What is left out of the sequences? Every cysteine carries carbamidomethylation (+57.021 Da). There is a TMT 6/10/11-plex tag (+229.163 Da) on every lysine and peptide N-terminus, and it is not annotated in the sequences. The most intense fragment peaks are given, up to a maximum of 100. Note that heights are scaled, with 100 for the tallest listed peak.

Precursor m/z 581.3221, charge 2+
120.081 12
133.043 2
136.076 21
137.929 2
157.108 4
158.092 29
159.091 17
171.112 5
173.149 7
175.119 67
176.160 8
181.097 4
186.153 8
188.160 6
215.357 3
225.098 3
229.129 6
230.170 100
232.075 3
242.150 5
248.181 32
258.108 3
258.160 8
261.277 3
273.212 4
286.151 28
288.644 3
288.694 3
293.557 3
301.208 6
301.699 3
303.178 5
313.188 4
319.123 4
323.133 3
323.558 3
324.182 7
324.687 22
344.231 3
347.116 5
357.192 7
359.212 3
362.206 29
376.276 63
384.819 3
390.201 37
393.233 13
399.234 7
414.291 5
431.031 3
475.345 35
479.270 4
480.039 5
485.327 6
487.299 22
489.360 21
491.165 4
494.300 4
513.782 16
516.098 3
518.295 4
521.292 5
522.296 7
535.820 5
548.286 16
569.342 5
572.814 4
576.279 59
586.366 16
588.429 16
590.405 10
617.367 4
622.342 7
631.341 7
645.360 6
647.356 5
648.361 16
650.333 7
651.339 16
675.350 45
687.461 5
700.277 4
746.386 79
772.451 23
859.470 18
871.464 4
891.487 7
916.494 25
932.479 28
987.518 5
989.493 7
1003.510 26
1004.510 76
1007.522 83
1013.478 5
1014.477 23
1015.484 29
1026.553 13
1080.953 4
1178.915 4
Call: CWVALGAR
Match confidence: 99%
Modified residues: only the fixed ones
Monoisotopic mass: 1160.6327 Da
Bonds covered: 7 of 7
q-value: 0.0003
Species: Homo sapiens
Observed mass: 1160.630 Da
Residues the ladder does not order: none
Peak assignments:
immonium C(cam): 133.043
y1-H2O: 157.108
y1-NH3: 158.092
immonium W: 159.091
y1: 175.119
y2-NH3: 229.129
tag ion: 230.170
internal ALG: 242.150
y3-NH3: 286.151
y3: 303.178
internal ALGA: 313.188
internal WVA: 357.192
a1: 362.206
b1: 390.201
y4-NH3: 399.234
y5: 487.299
a2: 548.286
y6-NH3: 569.342
parent-NH3²⁺: 572.814
b2: 576.279
y6: 586.366
a3: 647.356
b3: 675.350
b4: 746.386
y7: 772.451
b5: 859.470
b6: 916.494

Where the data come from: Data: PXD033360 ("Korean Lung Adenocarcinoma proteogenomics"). Origin (species): Homo sapiens. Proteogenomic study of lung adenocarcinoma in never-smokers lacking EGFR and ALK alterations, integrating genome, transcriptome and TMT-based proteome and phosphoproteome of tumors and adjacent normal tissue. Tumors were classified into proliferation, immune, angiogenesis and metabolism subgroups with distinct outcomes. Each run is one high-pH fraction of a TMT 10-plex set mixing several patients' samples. Experimental condition: material: lung tissue; clinical group: never-smoker lung adenocarcinoma without EGFR or ALK alteration; extract: tryptic peptides, high-pH reversed-phase fraction, global proteome; fraction: 19. The digest was prepared with trypsin. Instrument: Q Exactive (fragmentation by HCD).